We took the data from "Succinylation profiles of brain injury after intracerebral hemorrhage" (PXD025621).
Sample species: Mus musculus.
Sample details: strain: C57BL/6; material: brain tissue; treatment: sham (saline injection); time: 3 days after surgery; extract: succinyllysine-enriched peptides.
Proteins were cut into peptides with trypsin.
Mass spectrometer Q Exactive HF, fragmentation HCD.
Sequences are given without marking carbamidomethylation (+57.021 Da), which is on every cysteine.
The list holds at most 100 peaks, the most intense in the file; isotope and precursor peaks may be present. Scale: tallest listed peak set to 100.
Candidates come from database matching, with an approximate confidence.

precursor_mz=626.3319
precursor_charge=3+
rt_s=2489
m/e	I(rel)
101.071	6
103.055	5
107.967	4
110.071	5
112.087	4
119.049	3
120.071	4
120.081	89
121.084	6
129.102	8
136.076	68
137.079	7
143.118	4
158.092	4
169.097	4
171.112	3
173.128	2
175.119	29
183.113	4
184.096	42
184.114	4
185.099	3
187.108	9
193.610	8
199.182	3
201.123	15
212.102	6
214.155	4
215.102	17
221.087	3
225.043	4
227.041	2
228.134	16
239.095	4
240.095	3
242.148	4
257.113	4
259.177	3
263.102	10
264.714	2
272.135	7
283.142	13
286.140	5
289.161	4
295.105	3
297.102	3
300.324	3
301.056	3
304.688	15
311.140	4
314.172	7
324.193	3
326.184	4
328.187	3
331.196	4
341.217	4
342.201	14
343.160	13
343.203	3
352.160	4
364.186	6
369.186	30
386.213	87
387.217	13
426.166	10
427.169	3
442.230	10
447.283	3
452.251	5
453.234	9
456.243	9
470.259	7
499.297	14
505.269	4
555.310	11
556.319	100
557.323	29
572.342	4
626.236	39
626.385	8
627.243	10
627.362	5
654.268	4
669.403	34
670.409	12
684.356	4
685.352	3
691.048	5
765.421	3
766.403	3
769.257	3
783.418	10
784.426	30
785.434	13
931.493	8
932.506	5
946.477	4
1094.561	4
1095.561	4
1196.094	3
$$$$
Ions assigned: 101.071 [immonium Q], 112.087 [immonium R-NH3], 120.081 [immonium F], 121.084 [immonium F isotope], 136.076 [immonium Y], 137.079 [immonium Y isotope], 143.118 [LG-CO internal], 158.092 [y1-NH3], 171.112 [LG internal], 175.119 [y1], 187.108 [a2], 193.610 [y3^2+], 212.102 [PN internal], 214.155 [QL-CO internal], 215.102 [b2], 228.134 [VQ internal], 242.148 [QL internal], 263.102 [FD internal], 272.135 [y2-NH3], 283.142 [YF-CO internal], 286.140 [DLG internal], 289.161 [y2], 311.140 [YF internal], 314.172 [b3], 341.217 [VQL internal], 342.201 [LK(succ) internal], 343.160 [DVQ internal], 343.203 [LK(succ) internal isotope], 369.186 [y3-NH3], 386.213 [y3], 387.217 [y3 isotope], 426.166 [YFD internal], 427.169 [YFD internal isotope], 442.230 [b4], 456.243 [DVQL internal], 470.259 [QLK(succ) internal], 499.297 [y4], 555.310 [b5], 556.319 [y5], 557.323 [y5 isotope], 669.403 [y6], 670.409 [y6 isotope], 765.421 [b6-H2O], 766.403 [b6-NH3], 783.418 [b6], 784.426 [y7], 785.434 [y7 isotope], 931.493 [y8], 946.477 [b7], 1094.561 [y9], 1095.561 [y9 isotope]
Peptide matches: {"VDVQLK(succ)YFDLGLPNR": "90%"}
Formula: C86H133N21O26; Theoretical neutral mass: 1875.9731 Da; Precursor error: +0.4 ppm; Backbone bonds with an ion: 13 of 14; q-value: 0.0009; Protein: Isocitrate dehydrogenase [NADP], mitochondrial (Idh2, P54071); Species: Mus musculus; Measured neutral mass: 1875.974 Da; Termini: one end was not made by the enzyme